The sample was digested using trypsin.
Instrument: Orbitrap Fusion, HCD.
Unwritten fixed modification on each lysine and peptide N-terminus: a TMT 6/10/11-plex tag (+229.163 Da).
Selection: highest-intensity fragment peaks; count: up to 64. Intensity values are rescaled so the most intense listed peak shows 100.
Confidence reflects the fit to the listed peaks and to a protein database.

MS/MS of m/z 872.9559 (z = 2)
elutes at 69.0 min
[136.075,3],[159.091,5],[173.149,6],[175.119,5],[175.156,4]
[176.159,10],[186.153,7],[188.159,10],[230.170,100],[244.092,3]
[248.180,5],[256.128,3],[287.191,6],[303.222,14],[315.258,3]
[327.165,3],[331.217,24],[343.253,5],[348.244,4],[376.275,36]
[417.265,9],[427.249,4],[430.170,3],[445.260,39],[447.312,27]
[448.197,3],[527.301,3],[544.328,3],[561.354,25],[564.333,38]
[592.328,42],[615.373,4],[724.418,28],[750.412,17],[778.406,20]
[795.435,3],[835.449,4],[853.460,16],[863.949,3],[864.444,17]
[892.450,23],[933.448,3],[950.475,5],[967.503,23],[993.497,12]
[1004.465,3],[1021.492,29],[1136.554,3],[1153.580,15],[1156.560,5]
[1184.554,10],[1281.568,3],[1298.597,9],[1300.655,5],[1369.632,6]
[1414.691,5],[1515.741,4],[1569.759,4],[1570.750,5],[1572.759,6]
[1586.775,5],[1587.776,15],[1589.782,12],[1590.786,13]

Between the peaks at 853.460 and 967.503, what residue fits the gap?
Between the peaks lies a gap of 114.043, matching asparagine (N), for which the residue mass is 114.043.

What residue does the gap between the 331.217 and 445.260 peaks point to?
The gap amounts to 114.043; the matching residue is asparagine (N) at residue mass 114.043.

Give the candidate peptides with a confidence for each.
TNFWNEYNAK (prob. 0.99)

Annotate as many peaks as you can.
136.075 = imm. Y | 159.091 = imm. W | 230.170 = tag ion | 244.092 = internal-NE | 303.222 = a1 | 331.217 = b1 | 376.275 = y1 | 417.265 = a2 | 427.249 = b2-H2O | 430.170 = internal-WNE | 445.260 = b2 | 447.312 = y2 | 448.197 = internal-NFW | 544.328 = y3-NH3 | 561.354 = y3 | 564.333 = a3 | 592.328 = b3 | 724.418 = y4 | 750.412 = a4 | 778.406 = b4 | 835.449 = y5-H2O | 853.460 = y5 | 863.949 = p-H2O++ | 864.444 = p-NH3++ | 892.450 = b5 | 950.475 = y6-NH3 | 967.503 = y6 | 993.497 = a6 | 1004.465 = b6-NH3 | 1021.492 = b6 | 1136.554 = y7-NH3 | 1153.580 = y7 | 1156.560 = a7 | 1184.554 = b7 | 1281.568 = b8-NH3 | 1298.597 = b8 | 1300.655 = y8 | 1369.632 = b9 | 1414.691 = y9

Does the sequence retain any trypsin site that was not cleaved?
None were missed.

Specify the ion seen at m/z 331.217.
m/z 331.217 = b1; the first residue (T), charge 1+.

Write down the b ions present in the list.
b1, b2, b3, b4, b5, b6, b7, b8 and b9.